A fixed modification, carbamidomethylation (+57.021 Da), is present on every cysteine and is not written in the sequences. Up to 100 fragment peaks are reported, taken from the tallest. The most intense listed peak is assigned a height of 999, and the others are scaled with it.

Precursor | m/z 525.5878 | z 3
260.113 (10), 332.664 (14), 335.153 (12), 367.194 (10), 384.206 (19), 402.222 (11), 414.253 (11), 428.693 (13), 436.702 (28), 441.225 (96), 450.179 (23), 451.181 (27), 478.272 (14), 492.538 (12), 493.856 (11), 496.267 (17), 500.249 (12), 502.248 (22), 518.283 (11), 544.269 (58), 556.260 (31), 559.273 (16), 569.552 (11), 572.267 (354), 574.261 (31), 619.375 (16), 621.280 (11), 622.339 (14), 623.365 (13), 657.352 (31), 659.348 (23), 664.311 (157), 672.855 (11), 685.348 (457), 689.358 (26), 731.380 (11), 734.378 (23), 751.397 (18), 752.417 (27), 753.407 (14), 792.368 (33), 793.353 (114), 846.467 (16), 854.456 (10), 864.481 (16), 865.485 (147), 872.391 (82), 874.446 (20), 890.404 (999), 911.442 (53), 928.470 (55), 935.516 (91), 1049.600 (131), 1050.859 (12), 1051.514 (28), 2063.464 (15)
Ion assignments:
332.664: y4^2
335.153: y2
384.206: b3
436.702: y6-H2O^2
441.225: b4
450.179: y3
502.248: y7^2
544.269: a5
556.260: int. PEK[hydroxyisobutyryl]D
572.267: b5
657.352: a6
664.311: y4
685.348: b6
793.353: y5
872.391: y6-H2O
890.404: y6
911.442: b8
Best match: HFVGMLPEK[hydroxyisobutyryl]DCR, 0.90
Mods: hydroxyisobutyrylation on K9 | Elemental formula: C68H107N19O20S2 | Precursor error: +2.2 ppm | Bonds covered: 8 of 11 | Source protein: Destrin (Dstn, Q9R0P5) | Protein's organism: Mus musculus | Residues the ladder does not order: H1-V3, C11-R12

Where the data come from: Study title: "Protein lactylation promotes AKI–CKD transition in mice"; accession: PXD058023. Sampled organism(s): Mus musculus. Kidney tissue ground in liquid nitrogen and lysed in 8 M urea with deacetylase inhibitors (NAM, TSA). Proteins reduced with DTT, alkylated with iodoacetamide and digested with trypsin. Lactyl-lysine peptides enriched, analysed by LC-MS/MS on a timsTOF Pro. Conditions of this sample: material: kidney. Digestion was done with trypsin. Note that the instrument was timsTOF Pro. Charge deconvolution was applied to those fragments whose charge was readable.